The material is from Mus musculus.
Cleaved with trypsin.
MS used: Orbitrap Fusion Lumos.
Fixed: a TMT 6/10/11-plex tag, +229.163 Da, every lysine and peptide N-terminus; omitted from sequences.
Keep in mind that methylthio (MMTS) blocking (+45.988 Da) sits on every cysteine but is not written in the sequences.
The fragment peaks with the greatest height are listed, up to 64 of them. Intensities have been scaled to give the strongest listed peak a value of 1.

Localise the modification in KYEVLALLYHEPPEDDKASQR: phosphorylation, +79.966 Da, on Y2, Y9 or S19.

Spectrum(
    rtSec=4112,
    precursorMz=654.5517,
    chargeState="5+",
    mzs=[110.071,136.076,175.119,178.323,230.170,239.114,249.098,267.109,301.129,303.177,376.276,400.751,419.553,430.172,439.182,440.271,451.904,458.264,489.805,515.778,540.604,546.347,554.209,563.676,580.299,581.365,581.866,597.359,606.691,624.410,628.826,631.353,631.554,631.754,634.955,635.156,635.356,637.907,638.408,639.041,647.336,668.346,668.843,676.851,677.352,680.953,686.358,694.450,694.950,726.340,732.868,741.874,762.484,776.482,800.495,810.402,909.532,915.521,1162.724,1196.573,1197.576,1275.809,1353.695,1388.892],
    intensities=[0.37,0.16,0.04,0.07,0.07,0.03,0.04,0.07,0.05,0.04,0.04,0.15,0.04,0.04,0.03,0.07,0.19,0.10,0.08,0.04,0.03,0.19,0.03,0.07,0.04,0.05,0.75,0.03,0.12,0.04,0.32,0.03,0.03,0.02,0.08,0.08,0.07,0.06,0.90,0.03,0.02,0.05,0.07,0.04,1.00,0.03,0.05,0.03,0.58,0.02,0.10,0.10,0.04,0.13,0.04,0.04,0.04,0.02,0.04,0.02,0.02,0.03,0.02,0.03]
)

Site: S19. Peptide: KYEVLALLYHEPPEDDKAS(ph)QR. Putting the modification on S19 matches b10+++ at 563.676, b11+++ at 606.691 and b9++ at 776.482; putting it on Y9 does not. Agreement with b6++ at 581.866, b7++ at 638.408 and b8++ at 694.950 is found for S19 but not for Y2.

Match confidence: 0.99
Annotation: 175.119 y1+, 303.177 y2+, 726.340 y10++, 440.271 b3++, 489.805 b4++, 546.347 b5++, 1162.724 b6+, 581.866 b6++, 1275.809 b7+, 638.408 b7++, 1388.892 b8+, 694.950 b8++, 776.482 b9++, 563.676 b10+++, 909.532 b11++, 606.691 b11+++, 639.041 b12+++, 800.495 y5-H3PO4+, 400.751 y5-H3PO4++, 915.521 y6-H3PO4+, 458.264 y6-H3PO4++, 515.778 y7-H3PO4++, 580.299 y8-H3PO4++, 628.826 y9-H3PO4++, 1353.695 y10-H3PO4+, 677.352 y10-H3PO4++, 741.874 y11-H3PO4++, 810.402 y12-H3PO4++, 634.955 p-H3PO4^5, 239.114 int HE-CO, 249.098 int HE-H2O, 267.109 int HE, 301.129 int YH, 430.172 int YHE, 439.182 int PPED, 554.209 int PPEDD, 110.071 imm. H, 136.076 imm. Y, 230.170 tag ion, 635.156 p-H3PO4^5 isotope, 635.356 p-H3PO4^5 2nd isotope